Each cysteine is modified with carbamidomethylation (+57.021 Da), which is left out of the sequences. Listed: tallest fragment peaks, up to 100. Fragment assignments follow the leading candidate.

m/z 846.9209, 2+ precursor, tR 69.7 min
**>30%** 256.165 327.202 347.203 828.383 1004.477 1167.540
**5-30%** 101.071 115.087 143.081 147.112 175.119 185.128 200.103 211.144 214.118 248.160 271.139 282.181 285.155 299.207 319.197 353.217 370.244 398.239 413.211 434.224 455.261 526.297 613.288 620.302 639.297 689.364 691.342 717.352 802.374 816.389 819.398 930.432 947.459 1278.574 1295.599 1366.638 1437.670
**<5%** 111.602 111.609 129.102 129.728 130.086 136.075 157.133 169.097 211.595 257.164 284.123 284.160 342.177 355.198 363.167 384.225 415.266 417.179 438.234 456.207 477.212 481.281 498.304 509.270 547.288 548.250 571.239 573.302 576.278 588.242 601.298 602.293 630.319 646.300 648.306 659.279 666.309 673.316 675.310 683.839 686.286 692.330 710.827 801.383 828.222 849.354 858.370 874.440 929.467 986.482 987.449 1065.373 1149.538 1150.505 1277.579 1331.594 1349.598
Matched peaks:
- 147.112: y1
- 248.160: y2
- 319.197: y3
- 434.224: y4
- 620.302: y5
- 691.342: y6
- 819.398: y7
- 947.459: y8
- 1004.477: y9
- 1167.540: y10
- 1295.599: y11
- 648.306: y11^2+
- 1366.638: y12
- 1437.670: y13
- 143.081: b2
- 256.165: b3
- 327.202: b4
- 398.239: b5
- 526.297: b6
- 689.364: b7
- 874.440: b9
- 129.102: y1-H2O
- 130.086: y1-NH3
- 602.293: y5-H2O
- 801.383: y7-H2O
- 802.374: y7-NH3
- 930.432: y8-NH3
- 987.449: y9-NH3
- 1149.538: y10-H2O
- 1150.505: y10-NH3
- 1277.579: y11-H2O
- 1278.574: y11-NH3
- 639.297: y11-H2O^2+
- 1349.598: y12-NH3
- 675.310: y12-NH3^2+
- 710.827: y13-NH3^2+
- 509.270: b6-NH3
- 115.087: a2
- 299.207: a4
- 370.244: a5
- 498.304: a6
- 157.133: int. AL-CO
- 185.128: int. AL
- 200.103: int. AQ
- 271.139: int. AAQ
- 363.167: int. AQY
- 384.225: int. LAAQ
- 477.212: int. QYGQ
- 101.071: imm. Q
- 136.075: imm. Y
Interpretation: AALAAQYGQQAWDATK
Estimated probability: 99%
Modified residues: none
Molecular formula: C75H113N21O24
Error: +0.3 ppm
Source protein: Uncharacterized protein (AXG93_1793s1280, A0A176WJ48)
Species: Marchantia polymorpha
Order taken from the database: none

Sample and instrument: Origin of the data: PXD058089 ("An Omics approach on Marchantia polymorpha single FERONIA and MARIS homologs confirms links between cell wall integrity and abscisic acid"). Source organism: Marchantia polymorpha. Conditions of this sample: run type: fraction series; material: thallus with rhizoids; pooled conditions: Tak-1, Tak-2, Mpfer-1, Mpmri-1; extract: strong cation exchange fractionation; fraction: SCX fraction 5. Digest: trypsin. Precursors were fragmented using HCD; instrument: Q Exactive Plus.